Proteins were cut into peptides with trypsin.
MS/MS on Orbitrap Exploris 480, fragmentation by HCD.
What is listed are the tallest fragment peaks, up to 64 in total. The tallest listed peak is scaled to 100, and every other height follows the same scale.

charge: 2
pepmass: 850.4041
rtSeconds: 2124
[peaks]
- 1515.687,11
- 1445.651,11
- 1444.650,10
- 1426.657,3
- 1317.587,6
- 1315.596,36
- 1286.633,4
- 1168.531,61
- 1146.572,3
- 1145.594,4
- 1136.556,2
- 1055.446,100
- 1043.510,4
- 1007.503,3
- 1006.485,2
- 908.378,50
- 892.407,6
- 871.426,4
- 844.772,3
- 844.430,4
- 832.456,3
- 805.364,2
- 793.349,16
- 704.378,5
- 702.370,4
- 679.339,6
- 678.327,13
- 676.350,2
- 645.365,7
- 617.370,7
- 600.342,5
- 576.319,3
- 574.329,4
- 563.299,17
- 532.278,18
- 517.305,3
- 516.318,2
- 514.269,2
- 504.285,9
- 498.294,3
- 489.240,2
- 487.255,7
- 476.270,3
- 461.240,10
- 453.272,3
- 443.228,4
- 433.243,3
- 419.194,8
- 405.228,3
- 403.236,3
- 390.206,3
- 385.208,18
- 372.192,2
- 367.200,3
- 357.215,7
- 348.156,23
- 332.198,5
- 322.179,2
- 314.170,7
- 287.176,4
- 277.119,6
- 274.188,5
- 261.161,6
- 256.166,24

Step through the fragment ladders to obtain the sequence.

Charge 2+ and m/z 850.4041 put the neutral mass of the precursor at 1698.794 Da.

Start at 19.018 (water plus a proton) and follow the y series from the C-terminus:
y2 274.188: +255.170 = a mass that would fit R + V
y3 405.228: +131.040 = M
y4 476.270: +71.042 = A
y5 563.299: +87.029 = S
y6 678.327: +115.028 = D
y7 793.349: +115.022 = D
y8 908.378: +115.029 = D
y9 1055.446: +147.068 = F
y10 1168.531: +113.085 = L/I
y11 1315.596: +147.065 = F
y12 1444.650: +129.054 = E
y13 1515.687: +71.037 = A
Delta (MH+ - last y): 184.11 = a mass that would fit A + L/I

b series, read from the N-terminus, beginning at a proton (1.007):
b ion 256.166: +255.159 = a mass that would fit R + V
b ion 385.208: +129.042 = E
b ion 532.278: +147.070 = F
b ion 645.365: +113.087 = L/I

Combined: <gap 184.11>AEFLFDDDSAM<gap 255.170>. These steps give only the mass of each gap. Mass does not tell L from I, so L stands for either.

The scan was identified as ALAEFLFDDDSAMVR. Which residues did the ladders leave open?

AL weighs 184.121, for the gap of 184.11.
VR weighs 255.170, for the gap of 255.170.
The whole peptide comes to 1698.792 Da, against 1698.794 measured.

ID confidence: 0.99
Fragment matches: 1055.45 = y9, 1168.53 = y10, 908.38 = y8, 1315.60 = y11, 256.17 = b3, 348.16 = internal AEF, 532.28 = b5, 385.21 = b4, 563.30 = y5, 793.35 = y7, 678.33 = y6, 1445.65 = y12 13C, 1515.69 = y13, 1444.65 = y12, 461.24 = internal LAEF, 504.29 = a5, 357.22 = a4, 645.37 = b6, 617.37 = a6, 314.17 = internal LAE, 277.12 = internal EF, 261.16 = internal FL, 274.19 = y2, 390.21 = internal EFL, 367.20 = b4-H2O, 476.27 = y4, 405.23 = y3, 372.19 = internal EFL-H2O, 514.27 = b5-H2O